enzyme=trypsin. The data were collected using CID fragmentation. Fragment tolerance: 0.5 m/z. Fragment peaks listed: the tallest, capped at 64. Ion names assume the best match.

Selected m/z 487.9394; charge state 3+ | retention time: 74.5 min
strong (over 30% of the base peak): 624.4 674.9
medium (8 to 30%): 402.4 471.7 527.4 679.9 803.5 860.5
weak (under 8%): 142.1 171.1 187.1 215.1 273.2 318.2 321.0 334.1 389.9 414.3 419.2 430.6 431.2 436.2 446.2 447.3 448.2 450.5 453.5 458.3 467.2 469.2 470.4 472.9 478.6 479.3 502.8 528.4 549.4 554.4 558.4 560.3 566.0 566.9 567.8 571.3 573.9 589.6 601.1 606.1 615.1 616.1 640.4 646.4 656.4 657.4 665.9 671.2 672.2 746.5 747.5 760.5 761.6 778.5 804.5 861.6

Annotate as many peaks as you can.
m/z 624.4: y10++
m/z 674.9: y11++
m/z 566.9: y9++
m/z 215.1: b2
m/z 646.4: y5-H2O
m/z 446.2: y7++
m/z 187.1: a2
m/z 502.8: y8++

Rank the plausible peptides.
ITDQILNDIDR[+10.0083]K[+8.0142]
How sure: 0.99

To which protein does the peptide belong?
Tyrosine-protein phosphatase (D7S40_06110, A0A641A8Q6), residues 83 to 94 (shared; other genes: 7).

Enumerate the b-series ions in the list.
b2.